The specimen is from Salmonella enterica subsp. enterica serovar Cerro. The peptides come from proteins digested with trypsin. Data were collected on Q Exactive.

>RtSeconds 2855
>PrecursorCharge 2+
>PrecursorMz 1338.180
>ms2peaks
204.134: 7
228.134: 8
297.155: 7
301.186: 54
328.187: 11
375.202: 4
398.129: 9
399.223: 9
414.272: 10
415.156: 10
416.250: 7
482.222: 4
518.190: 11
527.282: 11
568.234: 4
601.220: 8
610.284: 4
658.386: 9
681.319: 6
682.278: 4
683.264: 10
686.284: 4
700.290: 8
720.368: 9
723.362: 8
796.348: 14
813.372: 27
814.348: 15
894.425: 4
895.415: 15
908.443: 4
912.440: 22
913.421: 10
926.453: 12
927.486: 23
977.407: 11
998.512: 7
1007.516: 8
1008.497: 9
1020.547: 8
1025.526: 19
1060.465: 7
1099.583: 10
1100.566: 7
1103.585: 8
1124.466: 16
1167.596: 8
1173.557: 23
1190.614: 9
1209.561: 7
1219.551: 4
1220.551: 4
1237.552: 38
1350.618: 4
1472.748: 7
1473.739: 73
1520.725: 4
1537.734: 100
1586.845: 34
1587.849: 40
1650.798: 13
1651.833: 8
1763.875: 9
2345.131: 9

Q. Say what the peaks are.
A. 1537.734 is y14, 1473.739 is y14-CH4SO, 301.186 is y3, 813.372 is b8, 912.440 is b9, 1025.526 is b10, 895.415 is b9-NH3, 796.348 is b8-NH3, 328.187 is b3, 527.282 is b5, 518.190 is internal PGTDM[+15.9949], 414.272 is y4, 415.156 is internal QGND, 1008.497 is b10-NH3, 399.223 is b4, 720.368 is internal PAQYFL, 1007.516 is b10-H2O, 1020.547 is y9, 1103.585 is y10-CH4SO, 204.134 is y2, 297.155 is internal PAQ, 681.319 is b7-NH3, 894.425 is b9-H2O

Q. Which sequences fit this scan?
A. IVDAQGNDVLIPGTDM[+15.9949]PAQYFLPGK (very strong)

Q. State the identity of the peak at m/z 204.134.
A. That peak, m/z 204.134, is y2: the last 2 residues (GK), charge 1+.

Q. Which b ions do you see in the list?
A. b3, b4, b5, b8, b9 and b10.